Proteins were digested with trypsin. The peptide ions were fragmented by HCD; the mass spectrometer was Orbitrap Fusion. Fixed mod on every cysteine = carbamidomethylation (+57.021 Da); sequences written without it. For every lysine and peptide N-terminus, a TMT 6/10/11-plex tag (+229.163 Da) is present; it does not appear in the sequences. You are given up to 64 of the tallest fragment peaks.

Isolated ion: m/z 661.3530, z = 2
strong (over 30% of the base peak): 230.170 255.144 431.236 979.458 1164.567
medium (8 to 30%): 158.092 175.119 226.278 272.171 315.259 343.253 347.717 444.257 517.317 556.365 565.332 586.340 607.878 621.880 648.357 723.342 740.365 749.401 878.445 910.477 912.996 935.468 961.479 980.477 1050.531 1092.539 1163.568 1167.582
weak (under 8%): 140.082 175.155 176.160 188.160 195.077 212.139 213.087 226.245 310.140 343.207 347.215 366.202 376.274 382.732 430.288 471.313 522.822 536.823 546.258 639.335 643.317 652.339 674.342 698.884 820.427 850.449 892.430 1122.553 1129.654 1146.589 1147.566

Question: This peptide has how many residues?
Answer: Number of residues: 10.

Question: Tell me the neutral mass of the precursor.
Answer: 1320.691 Da, i.e. (m/z − 1.00728) × 2.

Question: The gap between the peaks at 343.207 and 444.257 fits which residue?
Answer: The step is 101.050; threonine (T) has residue mass 101.048 and matches it.

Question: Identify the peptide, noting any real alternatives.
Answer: ISSMTETAPR [very high]

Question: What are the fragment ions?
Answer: 158.092 y1-NH3+ | 175.119 y1+ | 230.170 tag ion | 255.144 y2-NH3+ | 272.171 y2+ | 315.259 a1+ | 343.207 y3+ | 343.253 b1+ | 430.288 b2+ | 444.257 y4+ | 517.317 b3+ | 648.357 b4+ | 652.339 precursor-H2O++ | 674.342 y6+ | 749.401 b5+ | 850.449 a6+ | 878.445 b6+ | 961.479 b7-H2O+ | 979.458 y9+ | 1050.531 b8+

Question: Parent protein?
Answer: Isoform 4 of Host cell factor 1 (HCFC1, P51610-4), residues 1501 to 1510.

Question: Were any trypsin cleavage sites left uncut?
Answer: None were missed.

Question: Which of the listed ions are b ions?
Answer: b1, b2, b3, b4, b5, b6 and b8.